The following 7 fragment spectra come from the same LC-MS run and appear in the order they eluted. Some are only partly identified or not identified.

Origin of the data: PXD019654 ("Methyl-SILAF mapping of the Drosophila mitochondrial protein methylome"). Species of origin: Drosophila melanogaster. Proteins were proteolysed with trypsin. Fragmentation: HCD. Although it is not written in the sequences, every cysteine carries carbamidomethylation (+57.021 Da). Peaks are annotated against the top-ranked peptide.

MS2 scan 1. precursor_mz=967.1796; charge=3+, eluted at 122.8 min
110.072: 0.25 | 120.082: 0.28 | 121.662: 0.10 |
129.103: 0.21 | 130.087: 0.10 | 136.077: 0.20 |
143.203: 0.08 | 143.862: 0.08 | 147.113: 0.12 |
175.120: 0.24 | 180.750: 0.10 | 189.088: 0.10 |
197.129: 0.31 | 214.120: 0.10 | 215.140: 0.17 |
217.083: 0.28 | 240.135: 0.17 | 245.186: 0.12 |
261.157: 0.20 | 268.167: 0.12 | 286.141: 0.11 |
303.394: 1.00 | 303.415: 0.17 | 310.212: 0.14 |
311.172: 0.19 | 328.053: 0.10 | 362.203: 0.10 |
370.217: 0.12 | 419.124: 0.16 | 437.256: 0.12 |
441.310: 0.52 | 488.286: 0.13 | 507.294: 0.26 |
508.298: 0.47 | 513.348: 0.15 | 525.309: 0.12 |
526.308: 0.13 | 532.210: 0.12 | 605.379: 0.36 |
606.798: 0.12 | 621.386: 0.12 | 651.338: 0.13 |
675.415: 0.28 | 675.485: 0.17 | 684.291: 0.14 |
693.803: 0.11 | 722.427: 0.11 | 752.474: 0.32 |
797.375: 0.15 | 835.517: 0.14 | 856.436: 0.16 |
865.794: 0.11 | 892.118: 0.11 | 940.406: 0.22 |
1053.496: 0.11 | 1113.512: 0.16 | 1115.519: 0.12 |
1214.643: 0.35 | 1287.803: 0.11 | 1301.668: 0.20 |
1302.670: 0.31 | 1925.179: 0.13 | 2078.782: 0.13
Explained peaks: 147.113 is y1 | 261.157 is y2 | 1214.643 is y10 | 1301.668 is y11 | 651.338 is y11++ | 684.291 is b5 | 797.375 is b6 | 1113.512 is b9 | 606.798 is b10++ | 129.103 is y1-H2O | 130.087 is y1-NH3 | 110.072 is imm. H | 1302.670 is y11 13C
Proposed peptide: HM[Oxidation]VNWITTNVLASISPQQEKETLNK with an M+2 precursor, likely, 65%; alternatively HMVNW[Oxidation]ITTNVLASISPQQEKETLNK with an M+2 precursor, long shot, 25%
Too few site-determining ions to place the modification firmly.

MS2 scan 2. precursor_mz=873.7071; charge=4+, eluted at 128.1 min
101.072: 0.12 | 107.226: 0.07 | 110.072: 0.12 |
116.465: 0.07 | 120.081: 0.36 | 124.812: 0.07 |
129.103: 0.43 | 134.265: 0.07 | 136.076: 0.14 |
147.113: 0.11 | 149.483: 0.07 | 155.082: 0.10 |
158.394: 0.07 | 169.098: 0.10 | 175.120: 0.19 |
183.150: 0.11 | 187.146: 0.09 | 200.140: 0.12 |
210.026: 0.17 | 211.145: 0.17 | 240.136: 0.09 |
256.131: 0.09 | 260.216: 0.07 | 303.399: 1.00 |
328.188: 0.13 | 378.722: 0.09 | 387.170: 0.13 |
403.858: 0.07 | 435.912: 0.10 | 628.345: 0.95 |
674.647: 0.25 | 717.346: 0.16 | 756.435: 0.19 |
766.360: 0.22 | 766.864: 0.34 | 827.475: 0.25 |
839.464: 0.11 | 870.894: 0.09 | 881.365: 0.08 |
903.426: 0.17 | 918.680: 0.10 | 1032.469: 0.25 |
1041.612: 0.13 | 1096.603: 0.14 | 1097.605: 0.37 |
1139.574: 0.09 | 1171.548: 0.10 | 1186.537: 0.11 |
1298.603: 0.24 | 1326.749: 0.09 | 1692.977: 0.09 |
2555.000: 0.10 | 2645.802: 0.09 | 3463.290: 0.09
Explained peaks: 175.120 is y1 | 628.345 is y5 | 756.435 is y6 | 378.722 is y6++ | 827.475 is y7 | 1041.612 is y9 | 1326.749 is y12 | 1096.603 is y20++ | 211.145 is b2 | 1298.603 is b12 | 183.150 is a2 | 240.136 is int PAA | 256.131 is int PGT | 101.072 is imm. Q | 110.072 is imm. H | 120.081 is imm. F
Proposed peptide: LPAATSTHEDFQPGTLFHNVLGDTIAKPEQVR with an M+2 precursor, very likely, 90%
Share of listed intensity explained: 36%

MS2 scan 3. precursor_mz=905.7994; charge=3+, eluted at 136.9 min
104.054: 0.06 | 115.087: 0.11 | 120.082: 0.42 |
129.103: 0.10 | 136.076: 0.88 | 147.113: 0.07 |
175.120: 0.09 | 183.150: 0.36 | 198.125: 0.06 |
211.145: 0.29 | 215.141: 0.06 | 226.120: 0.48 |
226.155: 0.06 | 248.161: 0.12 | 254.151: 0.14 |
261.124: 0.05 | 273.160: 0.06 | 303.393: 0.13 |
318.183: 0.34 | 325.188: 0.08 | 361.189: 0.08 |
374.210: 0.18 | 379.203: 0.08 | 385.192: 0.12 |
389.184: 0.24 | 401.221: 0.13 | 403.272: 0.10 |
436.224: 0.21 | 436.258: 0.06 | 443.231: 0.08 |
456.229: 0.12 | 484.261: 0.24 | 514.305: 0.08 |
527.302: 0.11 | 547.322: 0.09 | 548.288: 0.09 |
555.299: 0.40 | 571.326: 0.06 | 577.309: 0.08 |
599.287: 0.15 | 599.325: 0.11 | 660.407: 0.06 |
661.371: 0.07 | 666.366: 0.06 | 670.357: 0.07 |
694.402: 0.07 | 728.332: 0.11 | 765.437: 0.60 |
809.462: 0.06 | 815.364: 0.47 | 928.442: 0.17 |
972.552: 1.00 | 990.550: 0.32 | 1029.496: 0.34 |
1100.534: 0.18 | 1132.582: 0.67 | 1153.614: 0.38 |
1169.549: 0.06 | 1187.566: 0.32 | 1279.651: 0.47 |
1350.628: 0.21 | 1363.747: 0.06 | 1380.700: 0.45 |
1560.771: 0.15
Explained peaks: 147.113 is y1 | 248.161 is y2 | 379.203 is y3 | 436.224 is y4 | 599.287 is y5 | 728.332 is y6 | 815.364 is y7 | 928.442 is y8 | 1029.496 is y9 | 1100.534 is y10 | 1187.566 is y11 | 1350.628 is y12 | 1560.771 is y14 | 226.120 is b3 | 325.188 is b4 | 456.229 is b5 | 555.299 is b6 | 765.437 is b8 | 990.550 is b10 | 1153.614 is b11 | 1363.747 is b13 | 129.103 is y1-H2O | 361.189 is y3-H2O | 1169.549 is y11-H2O | 198.125 is a3 | 527.302 is a6 | 183.150 is int PI-CO | 211.145 is int PI | 215.141 is int TI | 254.151 is int PGV | 261.124 is int YP | 374.210 is int YPL | 385.192 is int PGVM | 389.184 is int PQY | 436.258 is int PIPQ | 484.261 is int PGVMV | 599.325 is int PIPQY | 104.054 is imm. M | 136.076 is imm. Y
Proposed peptide: APGVMVPIPQYPLYSATISEYGMTK with an M+2 precursor, near certain, 99%
Share of listed intensity explained: 63%

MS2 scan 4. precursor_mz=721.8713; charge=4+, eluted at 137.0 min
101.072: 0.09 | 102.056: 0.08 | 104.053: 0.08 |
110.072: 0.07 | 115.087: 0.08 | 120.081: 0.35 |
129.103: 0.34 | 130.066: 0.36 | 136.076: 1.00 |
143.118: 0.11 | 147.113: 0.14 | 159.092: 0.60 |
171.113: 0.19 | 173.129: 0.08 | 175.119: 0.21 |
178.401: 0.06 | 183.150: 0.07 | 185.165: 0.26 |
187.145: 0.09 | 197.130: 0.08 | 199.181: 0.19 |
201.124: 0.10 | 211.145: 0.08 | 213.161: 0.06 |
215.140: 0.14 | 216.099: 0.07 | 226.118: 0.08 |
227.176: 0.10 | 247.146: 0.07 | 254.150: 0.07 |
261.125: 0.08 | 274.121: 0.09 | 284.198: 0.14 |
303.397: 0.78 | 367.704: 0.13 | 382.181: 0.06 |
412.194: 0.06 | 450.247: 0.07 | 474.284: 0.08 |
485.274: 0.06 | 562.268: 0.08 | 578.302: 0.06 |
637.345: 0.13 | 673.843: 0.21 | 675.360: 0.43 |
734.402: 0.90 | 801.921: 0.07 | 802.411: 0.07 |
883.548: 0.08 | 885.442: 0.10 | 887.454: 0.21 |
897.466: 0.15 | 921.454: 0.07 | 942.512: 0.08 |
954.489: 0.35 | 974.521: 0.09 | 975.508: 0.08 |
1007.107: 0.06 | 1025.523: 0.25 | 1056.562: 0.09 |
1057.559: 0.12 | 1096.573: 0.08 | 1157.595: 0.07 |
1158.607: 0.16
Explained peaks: 175.119 is y1 | 474.284 is y3 | 637.345 is y4 | 734.402 is y5 | 367.704 is y5++ | 897.466 is y6 | 954.489 is y7 | 1025.523 is y8 | 1096.573 is y9 | 485.274 is b4 | 887.454 is b8 | 211.145 is b2-NH3 | 885.442 is b15-H2O++ | 921.454 is b16-NH3++ | 173.129 is int LS-CO | 201.124 is int LS | 261.125 is int YP | 274.121 is int SW | 101.072 is imm. Q | 102.056 is imm. E | 136.076 is imm. Y | 159.092 is imm. W
Proposed peptide: KVEQTTAEKEAWLSWAAGYPYIWR with an M+1 precursor, very likely, 90%
Share of listed intensity explained: 45%

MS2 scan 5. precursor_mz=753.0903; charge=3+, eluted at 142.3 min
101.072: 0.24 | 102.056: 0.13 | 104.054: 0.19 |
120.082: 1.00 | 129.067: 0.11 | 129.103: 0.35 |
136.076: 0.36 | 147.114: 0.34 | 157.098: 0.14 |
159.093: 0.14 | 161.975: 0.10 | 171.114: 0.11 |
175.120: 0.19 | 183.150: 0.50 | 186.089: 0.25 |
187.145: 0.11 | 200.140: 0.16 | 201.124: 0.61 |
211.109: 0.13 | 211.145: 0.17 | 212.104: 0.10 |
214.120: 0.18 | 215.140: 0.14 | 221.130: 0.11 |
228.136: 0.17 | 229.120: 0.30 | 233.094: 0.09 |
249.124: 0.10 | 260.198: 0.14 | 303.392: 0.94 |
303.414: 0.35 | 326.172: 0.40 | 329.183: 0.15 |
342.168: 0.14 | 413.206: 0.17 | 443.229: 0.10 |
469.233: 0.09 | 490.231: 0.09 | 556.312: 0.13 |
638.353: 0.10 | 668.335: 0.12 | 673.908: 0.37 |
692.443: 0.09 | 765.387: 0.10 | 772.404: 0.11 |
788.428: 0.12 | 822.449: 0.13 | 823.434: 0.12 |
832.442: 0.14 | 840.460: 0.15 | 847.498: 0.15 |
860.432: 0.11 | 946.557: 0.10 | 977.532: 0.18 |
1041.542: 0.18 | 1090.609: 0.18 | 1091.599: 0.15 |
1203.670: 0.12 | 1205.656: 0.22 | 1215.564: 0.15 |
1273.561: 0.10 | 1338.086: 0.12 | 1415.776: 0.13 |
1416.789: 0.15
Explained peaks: 147.114 is y1 | 260.198 is y2 | 977.532 is y8 | 1090.609 is y9 | 1205.656 is y10 | 1415.776 is y12 | 228.136 is b2 | 329.183 is b3 | 556.312 is b5 | 840.460 is b8 | 129.103 is y1-H2O | 211.109 is b2-NH3 | 638.353 is b6-NH3 | 822.449 is b8-H2O | 823.434 is b8-NH3 | 101.072 is a1 | 200.140 is a2 | 326.172 is int PLD | 490.231 is int LNDF | 120.082 is imm. F | 1416.789 is y12 13C
Proposed peptide: QVTLNVGQPLDLNDFILDLK with an M+2 precursor, very likely, 90%
Share of listed intensity explained: 36%

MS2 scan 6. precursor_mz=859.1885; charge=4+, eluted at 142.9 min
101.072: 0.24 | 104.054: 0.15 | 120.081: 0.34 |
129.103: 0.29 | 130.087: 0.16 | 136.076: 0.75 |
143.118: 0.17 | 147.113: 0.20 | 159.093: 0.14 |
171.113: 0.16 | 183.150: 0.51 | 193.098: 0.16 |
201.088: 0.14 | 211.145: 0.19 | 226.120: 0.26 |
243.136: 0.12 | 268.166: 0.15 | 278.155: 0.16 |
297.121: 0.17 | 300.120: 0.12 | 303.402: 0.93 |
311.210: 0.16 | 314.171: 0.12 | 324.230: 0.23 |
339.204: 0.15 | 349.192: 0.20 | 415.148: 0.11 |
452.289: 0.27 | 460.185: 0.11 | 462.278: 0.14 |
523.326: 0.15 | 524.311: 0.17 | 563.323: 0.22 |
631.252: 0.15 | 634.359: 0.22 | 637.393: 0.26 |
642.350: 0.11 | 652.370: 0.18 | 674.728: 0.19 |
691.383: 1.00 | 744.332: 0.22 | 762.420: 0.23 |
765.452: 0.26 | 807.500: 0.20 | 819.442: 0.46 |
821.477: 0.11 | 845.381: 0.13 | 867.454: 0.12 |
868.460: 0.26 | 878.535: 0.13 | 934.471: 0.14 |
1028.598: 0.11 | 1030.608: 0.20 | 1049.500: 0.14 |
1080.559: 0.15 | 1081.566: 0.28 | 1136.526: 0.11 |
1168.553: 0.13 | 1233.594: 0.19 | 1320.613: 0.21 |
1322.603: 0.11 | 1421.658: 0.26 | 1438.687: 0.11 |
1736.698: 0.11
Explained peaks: 147.113 is y1 | 278.155 is y2 | 349.192 is y3 | 462.278 is y4 | 563.323 is y5 | 634.359 is y6 | 691.383 is y7 | 762.420 is y8 | 819.442 is y9 | 934.471 is y10 | 1049.500 is y11 | 1136.526 is y12 | 1320.613 is y14 | 1421.658 is y15 | 226.120 is b3 | 339.204 is b4 | 452.289 is b5 | 523.326 is b6 | 652.370 is b7 | 765.452 is b8 | 878.535 is b9 | 129.103 is y1-H2O | 130.087 is y1-NH3 | 101.072 is a2 | 311.210 is a4 | 143.118 is int LG-CO | 171.113 is int LG | 183.150 is int PI-CO | 201.088 is int AE | 211.145 is int PI | 243.136 is int EI | 300.120 is int PSD | 314.171 is int LAE | 324.230 is int PIL | 415.148 is int PSDD | 524.311 is int PILAE | 637.393 is int PILAEI | 104.054 is imm. M | 136.076 is imm. Y
Proposed peptide: GAPILAEILGYGLSGDAYHITSPSDDGAGATLAMK with an M+1 precursor, near certain, 99%
Share of listed intensity explained: 65%

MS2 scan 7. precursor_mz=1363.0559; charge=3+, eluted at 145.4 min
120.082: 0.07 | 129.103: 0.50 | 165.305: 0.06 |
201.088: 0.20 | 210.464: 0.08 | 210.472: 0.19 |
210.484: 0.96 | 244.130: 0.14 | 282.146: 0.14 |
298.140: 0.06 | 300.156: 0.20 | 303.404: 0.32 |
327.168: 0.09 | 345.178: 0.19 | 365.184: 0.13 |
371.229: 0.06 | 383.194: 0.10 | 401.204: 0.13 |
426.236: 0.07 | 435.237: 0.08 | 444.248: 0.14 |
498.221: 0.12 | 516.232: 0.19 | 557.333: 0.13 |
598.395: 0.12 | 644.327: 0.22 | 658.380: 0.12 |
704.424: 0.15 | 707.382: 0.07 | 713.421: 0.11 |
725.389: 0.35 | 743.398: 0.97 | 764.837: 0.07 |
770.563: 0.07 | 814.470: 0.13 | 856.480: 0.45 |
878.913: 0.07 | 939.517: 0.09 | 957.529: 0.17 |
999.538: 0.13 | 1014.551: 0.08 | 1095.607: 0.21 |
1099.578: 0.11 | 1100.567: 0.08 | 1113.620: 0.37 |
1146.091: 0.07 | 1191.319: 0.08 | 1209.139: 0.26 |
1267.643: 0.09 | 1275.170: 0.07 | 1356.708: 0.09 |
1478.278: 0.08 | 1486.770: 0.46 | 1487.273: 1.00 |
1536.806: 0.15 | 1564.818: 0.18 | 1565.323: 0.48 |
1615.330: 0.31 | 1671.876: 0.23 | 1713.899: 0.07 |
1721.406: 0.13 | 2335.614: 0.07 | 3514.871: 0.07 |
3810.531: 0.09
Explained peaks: 435.237 is y3 | 704.424 is y5 | 1209.139 is y20++ | 1486.770 is y25++ | 1564.818 is y27++ | 1615.330 is y28++ | 1671.876 is y29++ | 1721.406 is y30++ | 201.088 is b2 | 300.156 is b3 | 401.204 is b4 | 516.232 is b5 | 644.327 is b6 | 743.398 is b7 | 856.480 is b8 | 957.529 is b9 | 1014.551 is b10 | 1113.620 is b11 | 1099.578 is y8-NH3 | 282.146 is b3-H2O | 383.194 is b4-H2O | 498.221 is b5-H2O | 725.389 is b7-H2O | 939.517 is b9-H2O | 1095.607 is b11-H2O | 1356.708 is precursor-NH3+++ | 244.130 is int DK | 327.168 is int TDK-H2O | 345.178 is int TDK | 371.229 is int VLTG | 444.248 is int VTDK | 1487.273 is y25++ 13C | 1565.323 is y27++ 13C
Proposed peptide: EAVTDKVLTGVPTLEDLGVTLTTMEQQVPWELRPYR with an M+2 precursor, very likely, 90%
Share of listed intensity explained: 65%